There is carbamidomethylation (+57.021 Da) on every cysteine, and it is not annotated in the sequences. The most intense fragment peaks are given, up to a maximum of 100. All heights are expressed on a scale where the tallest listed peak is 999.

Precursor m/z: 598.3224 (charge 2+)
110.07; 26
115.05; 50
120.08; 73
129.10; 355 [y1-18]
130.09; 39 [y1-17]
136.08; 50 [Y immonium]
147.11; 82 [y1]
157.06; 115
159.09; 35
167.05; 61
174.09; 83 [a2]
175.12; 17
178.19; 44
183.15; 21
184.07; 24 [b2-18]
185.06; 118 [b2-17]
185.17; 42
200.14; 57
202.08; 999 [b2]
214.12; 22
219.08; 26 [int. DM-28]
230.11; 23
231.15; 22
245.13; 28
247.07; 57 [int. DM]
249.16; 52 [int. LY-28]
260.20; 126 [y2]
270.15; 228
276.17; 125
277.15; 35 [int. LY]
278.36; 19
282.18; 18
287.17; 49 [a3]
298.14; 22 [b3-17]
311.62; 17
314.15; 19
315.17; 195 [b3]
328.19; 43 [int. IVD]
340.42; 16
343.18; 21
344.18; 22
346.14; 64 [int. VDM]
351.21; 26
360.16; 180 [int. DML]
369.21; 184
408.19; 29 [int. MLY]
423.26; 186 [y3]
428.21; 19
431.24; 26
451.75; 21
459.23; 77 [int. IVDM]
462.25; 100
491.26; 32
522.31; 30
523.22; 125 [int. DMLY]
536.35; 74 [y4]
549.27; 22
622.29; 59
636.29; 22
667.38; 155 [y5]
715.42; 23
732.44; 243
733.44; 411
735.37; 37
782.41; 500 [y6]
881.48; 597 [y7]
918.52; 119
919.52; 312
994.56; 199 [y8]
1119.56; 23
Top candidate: SNIVDMLYLK
Match probability: 99%
Modifications: none
Chemical formula: C54H90N12O16S
Monoisotopic mass: 1194.6318 Da
Share of listed intensity explained: 62%
Cleavages seen: 8 of 9
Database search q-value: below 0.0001
Protein match: Metal transporter CNNM3 (CNNM3, Q8NE01)
Protein positions: 357-366
Organism: Homo sapiens
Observed mass: 1194.630 Da
Residues whose order the peaks leave open: S1-N2

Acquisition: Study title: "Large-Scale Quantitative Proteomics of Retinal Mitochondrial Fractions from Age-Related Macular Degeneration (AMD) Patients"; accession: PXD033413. The sample analysed here came from Homo sapiens. Sample conditions: material: retinal pigment epithelium, organelle-enriched fraction; clinical group: early AMD (Minnesota Grading System stage 2). Digestion enzyme: trypsin. Data acquired on Orbitrap Fusion Lumos.